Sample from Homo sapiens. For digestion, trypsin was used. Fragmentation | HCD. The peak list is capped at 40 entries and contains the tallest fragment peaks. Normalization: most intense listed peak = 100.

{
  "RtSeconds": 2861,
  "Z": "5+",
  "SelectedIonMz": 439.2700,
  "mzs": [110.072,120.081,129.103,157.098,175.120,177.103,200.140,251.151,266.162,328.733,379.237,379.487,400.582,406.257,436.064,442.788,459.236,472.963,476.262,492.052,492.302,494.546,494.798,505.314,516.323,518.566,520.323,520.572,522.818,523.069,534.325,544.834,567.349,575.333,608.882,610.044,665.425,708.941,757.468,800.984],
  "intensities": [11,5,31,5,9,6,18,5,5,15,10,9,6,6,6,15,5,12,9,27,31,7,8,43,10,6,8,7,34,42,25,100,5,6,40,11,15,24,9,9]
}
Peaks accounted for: y1 175.120; y5^2 328.733; y7^2 442.788; y8^2 516.323; y9^2 544.834; y10^2 608.882; y10^3 406.257; y11^2 665.425; y12^2 708.941; y12^3 472.963; y13^2 757.468; y13^3 505.314; y14^2 800.984; y14^3 534.325; y15^3 567.349; y16^3 610.044; b4-NH3 476.262; b5-NH3 575.333; a2 200.140; LH internal 251.151; HK internal 266.162; imm(H) 110.072; imm(F) 120.081
Best hit: NLHKVSPSLKGFLDRLLVR
Conf.: 90%
PTMs: none; From protein: Serine/threonine-protein kinase PAK 4 (PAK4, O96013); Protein's organism: Homo sapiens; Precursor neutral mass: 2191.314 Da; Order taken from the database: N1-H3, L13-D14, R15-V18